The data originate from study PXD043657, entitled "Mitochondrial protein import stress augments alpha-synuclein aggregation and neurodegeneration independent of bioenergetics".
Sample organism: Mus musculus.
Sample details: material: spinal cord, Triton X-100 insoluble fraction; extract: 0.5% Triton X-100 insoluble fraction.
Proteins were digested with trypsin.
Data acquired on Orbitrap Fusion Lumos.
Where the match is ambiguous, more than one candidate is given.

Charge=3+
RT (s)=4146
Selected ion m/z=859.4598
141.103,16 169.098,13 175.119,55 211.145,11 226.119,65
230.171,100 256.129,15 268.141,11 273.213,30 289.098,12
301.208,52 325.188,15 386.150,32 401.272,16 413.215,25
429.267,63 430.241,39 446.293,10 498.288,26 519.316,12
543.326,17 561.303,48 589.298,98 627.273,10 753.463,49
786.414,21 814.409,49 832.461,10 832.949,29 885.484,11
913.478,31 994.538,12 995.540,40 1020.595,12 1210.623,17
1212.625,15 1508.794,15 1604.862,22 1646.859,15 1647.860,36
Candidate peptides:
1. (tmt)-AQC(cam)PQVPASQNEQRPLLPASR	confident, 99%
Calculated mass: 2575.3492 Da; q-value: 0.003; Organism: Mus musculus; Peptide ends: one end was not made by the enzyme; Order not shown by the fragments: P4-Q5, P7-E12, Q13-R14, P15-L16, P18-S20
Peak assignments: tag ion = 230.171 | b3 = 589.298 | int. PQ = 226.119 | b2 = 429.267 | y1 = 175.119 | b1 = 301.208 | b5 = 814.409 | y7 = 753.463 | a3 = 561.303 | y4 = 430.241 | int. QC(cam)P = 386.150 | b6 = 913.478 | a1 = 273.213 | y4-NH3 = 413.215 | a5 = 786.414 | y5 = 543.326 | int. PA-CO = 141.103 | a2 = 401.272 | int. PQV = 325.188 | int. PAS = 256.129 | y15-NH3 = 1646.859 | int. PA = 169.098 | y9-NH3 = 1020.595 | y9++ = 519.316 | int. QC(cam) = 289.098 | y18++ = 994.538 | int. PL = 211.145 | a6 = 885.484 | int. PASQNE = 627.273